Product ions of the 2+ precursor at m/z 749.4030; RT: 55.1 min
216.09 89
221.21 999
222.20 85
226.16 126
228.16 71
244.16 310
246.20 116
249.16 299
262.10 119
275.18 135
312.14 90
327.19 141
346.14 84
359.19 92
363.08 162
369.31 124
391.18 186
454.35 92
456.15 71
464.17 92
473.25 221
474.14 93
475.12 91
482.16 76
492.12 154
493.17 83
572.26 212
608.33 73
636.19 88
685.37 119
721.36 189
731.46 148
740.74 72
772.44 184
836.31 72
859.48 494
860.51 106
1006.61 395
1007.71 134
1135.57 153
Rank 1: TFNEFSSIVNIVK - 0.99
Chemical formula: C69H108N16O21 | Theoretical neutral mass: 1496.7875 Da | Error: +2.6 ppm | Intensity explained: 63% | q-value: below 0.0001 | Observed mass: 1496.791 Da | Residues whose order the peaks leave open: T1-F2, V12-K13
Peak labels:
- y2, 246.20
- y3, 359.19
- y4, 473.25
- y5, 572.26
- y6, 685.37
- y7, 772.44
- y8, 859.48
- y9, 1006.61
- y10, 1135.57
- b2, 249.16
- b3, 363.08
- b4, 492.12
- y2-H2O, 228.16
- y4-NH3, 456.15
- b3-NH3, 346.14
- a2, 221.21
- a4, 464.17
- y8+i, 860.51
- y9+i, 1007.71

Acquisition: The sample under study is from Bacillus subtilis subsp. subtilis NCIB 3610 = ATCC 6051 = DSM 10. Sample details: strain: NCIB 3610; material: pellicle biofilm cells; time: 28 h. The digestion used trypsin. Dissociation method: HCD. The fragment scans are low resolution (about ±0.5 m/z).